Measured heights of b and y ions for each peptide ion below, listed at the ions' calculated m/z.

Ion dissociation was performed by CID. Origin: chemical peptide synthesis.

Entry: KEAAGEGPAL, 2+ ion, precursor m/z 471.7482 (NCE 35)
(132.102,1) y1, (203.139,2) y2, (229.124,1) b5^2+, (258.145,9) b2, (300.192,25) y3, (322.156,1) b7^2+, (329.182,22) b3, (357.213,64) y4,
(370.682,17) b8^2+, (400.219,37) b4, (406.201,51) b9^2+, (457.241,11) b5, (486.256,5) y5, (543.277,39) y6, (586.283,71) b6, (614.314,23) y7,
(643.305,35) b7, (685.352,11) y8, (740.357,3) b8, (811.394,100) b9, (814.394,1) y9

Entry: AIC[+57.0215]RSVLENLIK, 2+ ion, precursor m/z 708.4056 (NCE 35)
(260.197,18) y2, (344.184,2) b6^2+, (345.159,2) b3, (365.229,1) y6^2+, (373.281,8) y3, (400.726,2) b7^2+, (458.279,4) y8^2+, (465.247,13) b8^2+,
(487.324,49) y4, (501.260,11) b4, (522.269,37) b9^2+, (536.330,4) y9^2+, (578.811,87) b10^2+, (588.292,6) b5, (616.345,26) y10^2+, (616.366,26) y5,
(635.353,5) b11^2+, (687.361,37) b6, (729.451,17) y6, (800.445,36) b7, (828.519,9) y7, (915.551,13) y8, (929.487,78) b8, (1043.530,58) b9,
(1071.652,2) y9, (1156.614,100) b10, (1231.683,2) y10, (1269.698,88) b11

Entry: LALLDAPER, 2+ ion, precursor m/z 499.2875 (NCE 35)
(175.119,1) y1, (185.128,19) b2, (236.629,1) y4^2+, (294.143,1) y5^2+, (298.213,37) b3, (304.162,1) y2, (350.685,1) y6^2+, (401.214,23) y3,
(407.227,39) y7^2+, (411.297,26) b4, (442.745,1) y8^2+, (472.251,30) y4, (526.324,16) b5, (587.278,100) y5, (597.361,13) b6, (694.413,1) b7,
(700.362,49) y6, (813.446,41) y7, (823.456,2) b8, (884.484,4) y8

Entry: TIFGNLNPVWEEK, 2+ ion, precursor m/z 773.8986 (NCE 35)
(276.155,3) y2, (362.207,1) b3, (394.203,1) y6^2+, (405.198,7) y3, (419.229,2) b4, (451.224,1) y7^2+, (507.766,1) y8^2+, (533.272,2) b5,
(591.277,17) y4, (593.299,2) y10^2+, (646.356,8) b6, (666.833,100) y11^2+, (690.346,2) y5, (723.375,7) y12^2+, (760.399,11) b7, (787.398,42) y6,
(857.452,1) b8, (901.441,32) y7, (956.520,7) b9, (1014.525,11) y8, (1128.568,6) y9, (1142.599,6) b10, (1185.590,12) y10, (1271.642,4) b11,
(1332.658,13) y11, (1400.684,5) b12, (1445.742,1) y12

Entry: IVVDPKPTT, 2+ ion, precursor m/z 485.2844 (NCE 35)
(213.160,46) b2, (221.113,1) y2, (272.160,2) y5^2+, (312.228,8) b3, (318.166,10) y3, (375.231,1) b7^2+, (379.208,6) y7^2+, (425.755,7) b8^2+,
(427.255,21) b4, (446.261,2) y4, (524.308,1) b5, (543.314,40) y5, (652.403,6) b6, (658.341,21) y6, (749.456,1) b7, (757.409,100) y7,
(850.503,7) b8, (856.477,2) y8

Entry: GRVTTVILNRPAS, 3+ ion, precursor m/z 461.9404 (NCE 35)
(157.103,1) b3^2+, (177.087,1) y2, (214.130,1) b2, (258.150,1) b5^2+, (272.646,1) y5^2+, (274.140,12) y3, (307.685,10) b6^2+, (313.198,1) b3,
(329.188,42) y6^2+, (364.227,48) b7^2+, (385.730,35) y7^2+, (414.246,3) b4, (420.769,68) b8^2+, (430.241,14) y4, (435.264,6) y8^2+, (477.790,8) b9^2+,
(515.294,4) b5, (536.311,2) y10^2+, (544.284,100) y5, (555.841,31) b10^2+, (604.367,1) b11^2+, (614.362,54) b6, (639.886,44) b12^2+, (657.368,47) y6,
(727.446,43) b7, (770.452,8) y7, (840.530,1) b8, (869.520,1) y8, (954.573,1) b9

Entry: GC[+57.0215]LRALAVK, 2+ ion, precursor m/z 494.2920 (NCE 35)
(147.113,10) y1, (215.655,1) y4^2+, (218.059,2) b2, (244.126,1) b4^2+, (246.181,11) y2, (251.173,1) y5^2+, (279.644,1) b5^2+, (317.218,8) y3,
(329.224,1) y6^2+, (331.143,1) b3, (336.187,1) b6^2+, (371.705,5) b7^2+, (385.766,3) y7^2+, (421.239,1) b8^2+, (430.302,2) y4, (465.781,1) y8^2+,
(487.245,4) b4, (501.340,3) y5, (558.282,5) b5, (657.441,5) y6, (671.366,17) b6, (742.403,68) b7, (770.525,5) y7, (841.471,100) b8